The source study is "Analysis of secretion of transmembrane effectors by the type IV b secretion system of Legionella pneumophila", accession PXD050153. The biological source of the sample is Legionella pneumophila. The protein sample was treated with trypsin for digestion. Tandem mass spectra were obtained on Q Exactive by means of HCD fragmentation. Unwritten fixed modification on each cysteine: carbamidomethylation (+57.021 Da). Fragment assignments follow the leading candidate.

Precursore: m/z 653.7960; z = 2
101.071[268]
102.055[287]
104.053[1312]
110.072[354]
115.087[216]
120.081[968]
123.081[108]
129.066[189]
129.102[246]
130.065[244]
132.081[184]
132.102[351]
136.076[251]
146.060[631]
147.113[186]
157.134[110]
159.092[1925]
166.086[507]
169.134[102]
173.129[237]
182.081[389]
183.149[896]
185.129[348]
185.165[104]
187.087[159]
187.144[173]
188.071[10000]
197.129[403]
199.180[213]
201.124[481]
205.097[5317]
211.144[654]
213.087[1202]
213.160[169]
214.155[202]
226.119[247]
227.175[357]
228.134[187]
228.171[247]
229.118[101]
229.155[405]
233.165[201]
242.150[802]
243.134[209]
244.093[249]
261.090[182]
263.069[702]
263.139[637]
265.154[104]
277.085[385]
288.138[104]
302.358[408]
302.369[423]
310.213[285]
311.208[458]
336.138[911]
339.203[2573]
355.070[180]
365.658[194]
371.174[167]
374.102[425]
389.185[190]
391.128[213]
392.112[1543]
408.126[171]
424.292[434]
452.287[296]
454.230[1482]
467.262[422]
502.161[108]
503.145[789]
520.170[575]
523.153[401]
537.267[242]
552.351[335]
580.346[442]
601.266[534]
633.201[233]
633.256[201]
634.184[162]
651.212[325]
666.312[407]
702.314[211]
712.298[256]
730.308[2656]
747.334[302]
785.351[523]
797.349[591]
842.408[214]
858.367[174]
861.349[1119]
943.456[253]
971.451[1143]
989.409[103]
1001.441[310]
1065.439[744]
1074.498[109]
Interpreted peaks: 205.097 (y1); 336.138 (y2); 1065.439 (y8); 129.066 (b2); 242.150 (b3); 339.203 (b4); 452.287 (b5); 580.346 (b6); 842.408 (b8); 971.451 (b9); 187.087 (y1-H2O); 1001.441 (y8-CH4SO); 101.071 (a2); 214.155 (a3); 311.208 (a4); 424.292 (a5); 552.351 (a6); 943.456 (a9); 374.102 (int DM(ox)E-H2O); 391.128 (int QDM(ox)); 392.112 (int DM(ox)E); 408.126 (int M(ox)EM); 454.230 (int PLQD); 520.170 (int QDM(ox)E); 523.153 (int DM(ox)EM); 601.266 (int PLQDM(ox)); 730.308 (int PLQDM(ox)E); 102.055 (immonium E); 104.053 (immonium M); 159.092 (immonium W)
Assignment: AGIPLQDM(ox)EMW (0.99)
Precursor error: +3.1 ppm
Explained intensity: 45%
From protein: Succinate dehydrogenase flavoprotein subunit (sdhA, A0AAN5KTJ4)
Position in protein: 229-239
Observed mass: 1305.577 Da
Specificity: one end was not made by the enzyme